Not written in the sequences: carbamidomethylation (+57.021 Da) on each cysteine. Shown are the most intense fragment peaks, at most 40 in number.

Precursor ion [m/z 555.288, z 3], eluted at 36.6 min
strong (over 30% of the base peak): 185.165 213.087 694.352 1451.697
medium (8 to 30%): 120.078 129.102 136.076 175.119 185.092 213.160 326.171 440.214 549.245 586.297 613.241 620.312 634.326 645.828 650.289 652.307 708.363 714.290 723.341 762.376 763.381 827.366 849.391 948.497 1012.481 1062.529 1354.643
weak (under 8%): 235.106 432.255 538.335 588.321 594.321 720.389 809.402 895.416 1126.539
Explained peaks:
y1 175.12
y5 613.24
y6 714.29
y7 827.37
y9 1012.48
y10 1126.54
y11^2 620.31
y12 1354.64
y13 1451.70
b2 213.16
y5-CH4SO 549.25
y6-CH4SO 650.29
y7-CH4SO 763.38
y9-CH4SO 948.50
y10-CH4SO 1062.53
a2 185.17
internal PD-CO 185.09
internal PD 213.09
internal IPD 326.17
internal PDLN 440.21
Putative IDs:
1. VIPDLNGKLTGM(+15.99)SM(+15.99)R: almost certain, 99%
Elemental formula: C69H122N20O23S2 | Theoretical neutral mass: 1662.8433 Da | Explained intensity: 67% | Bond coverage: 9 of 14 | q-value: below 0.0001 | Protein: Glyceraldehyde-3-phosphate dehydrogenase (GPD, Q8WZN0) | Residues: 219-233 | Protein's organism: Sordaria macrospora | Neutral mass: 1662.842 Da
Probably co-isolated: IGHSAGEALGTAATATTNAAYAAK (4+, m/z 555.28): y6 594.32, b7 652.31, y7 708.36, b8 723.34

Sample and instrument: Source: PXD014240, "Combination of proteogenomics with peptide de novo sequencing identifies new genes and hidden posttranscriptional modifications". The sample analysed here came from Sordaria macrospora. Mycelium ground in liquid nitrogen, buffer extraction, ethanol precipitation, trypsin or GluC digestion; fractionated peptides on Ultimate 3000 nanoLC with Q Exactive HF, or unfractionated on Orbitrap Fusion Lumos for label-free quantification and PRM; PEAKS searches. The sample: strain: R19027 (wild type); genotype: wild type; genome: PRJNA391581; material: mycelium; time: 7 days; medium: BMM liquid medium; method: trypsin digestion, pH 8. The protein sample was treated with trypsin for digestion.